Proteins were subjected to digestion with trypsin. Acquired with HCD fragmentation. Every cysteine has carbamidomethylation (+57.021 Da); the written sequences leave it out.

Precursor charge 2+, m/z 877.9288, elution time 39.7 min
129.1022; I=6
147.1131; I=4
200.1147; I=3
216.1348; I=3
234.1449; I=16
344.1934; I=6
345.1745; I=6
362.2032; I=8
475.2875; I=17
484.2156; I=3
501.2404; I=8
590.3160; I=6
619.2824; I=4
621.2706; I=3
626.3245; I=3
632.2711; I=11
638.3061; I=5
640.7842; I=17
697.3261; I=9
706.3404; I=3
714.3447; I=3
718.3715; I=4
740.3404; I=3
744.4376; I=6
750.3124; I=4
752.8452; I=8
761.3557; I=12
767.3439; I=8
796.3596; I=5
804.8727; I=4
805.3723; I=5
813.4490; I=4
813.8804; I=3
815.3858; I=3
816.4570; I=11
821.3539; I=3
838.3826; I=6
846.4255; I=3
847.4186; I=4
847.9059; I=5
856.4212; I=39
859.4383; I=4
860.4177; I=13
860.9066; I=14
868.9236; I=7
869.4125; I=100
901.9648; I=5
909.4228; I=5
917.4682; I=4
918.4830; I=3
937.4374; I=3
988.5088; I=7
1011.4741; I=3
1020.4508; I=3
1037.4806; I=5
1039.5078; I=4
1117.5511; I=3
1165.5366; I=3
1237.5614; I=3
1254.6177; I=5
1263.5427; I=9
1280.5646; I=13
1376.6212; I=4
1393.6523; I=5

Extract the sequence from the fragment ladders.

The precursor ion (m/z 877.9288, charge 2+) has a neutral mass of 1753.843 Da.

y ions read from the C-terminal end; the starting point is water plus a proton (19.018):
y1 147.1131: +128.0953 = K
y2 234.1449: +87.0318 = S
y3 362.2032: +128.0583 = Q
y4 475.2875: +113.0843 = L/I
y5 590.3160: +115.0285 = D
y6 718.3715: +128.0555 = Q
y7 846.4255: +128.0540 = Q
y8 917.4682: +71.0427 = A
y9 988.5088: +71.0406 = A
y10 1117.5511: +129.0423 = E
y11 1254.6177: +137.0666 = H
Taking the last y ion from MH+ leaves 500.23 = residues not identified by this step

b ions: N-terminus first, starting mass one proton (1.007):
b(n) 200.1147: +199.1074 = a gap that may be A + Q (this step gives no order)
b(n) 501.2404: +301.1257 = a gap that may be D + W (this step gives no order)
b(n) 638.3061: +137.0657 = H
b(n) 767.3439: +129.0378 = E
b(n) 838.3826: +71.0387 = A
b(n) 909.4228: +71.0402 = A
b(n) 1037.4806: +128.0578 = Q
b(n) 1165.5366: +128.0560 = Q
b(n) 1280.5646: +115.0280 = D
b(n) 1393.6523: +113.0877 = L/I
Delta (MH+ - H2O - last b): 343.19 = residues not identified by this step

Sequence with mass gaps: [199.1074][301.1257]HEAAQQDLQSK. L = Leu or Ile.

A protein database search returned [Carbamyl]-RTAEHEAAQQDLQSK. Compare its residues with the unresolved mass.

199.1074 Da is [Carbamyl]-R, whose residues add up to 199.107.
301.1257 Da is TAE, whose residues add up to 301.127.
Total: 1753.834 Da calculated, 1753.843 Da from the precursor.

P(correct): 99%
Peak assignments:
- y1-H2O+, 129.1022
- y1+, 147.1131
- b1+, 200.1147
- y2-H2O+, 216.1348
- y2+, 234.1449
- y3-H2O+, 344.1934
- y3-NH3+, 345.1745
- y3+, 362.2032
- y4+, 475.2875
- b4-NH3+, 484.2156
- b4+, 501.2404
- y5+, 590.3160
- b5-NH3+, 621.2706
- b11-NH3++, 632.2711
- b5+, 638.3061
- b11++, 640.7842
- b12++, 697.3261
- y6+, 718.3715
- b6-NH3+, 750.3124
- b13-NH3++, 752.8452
- b13++, 761.3557
- b6+, 767.3439
- b14-NH3++, 796.3596
- b14++, 804.8727
- b14++ isotope, 805.3723
- b7-NH3+, 821.3539
- b7+, 838.3826
- y7+, 846.4255
- precursor-H2O++, 868.9236
- precursor-NH3++, 869.4125
- b8+, 909.4228
- y8+, 917.4682
- y9+, 988.5088
- b9-NH3+, 1020.4508
- b9+, 1037.4806
- y10+, 1117.5511
- b10+, 1165.5366
- y11+, 1254.6177
- b11-NH3+, 1263.5427
- b11+, 1280.5646
- b12-NH3+, 1376.6212
- b12+, 1393.6523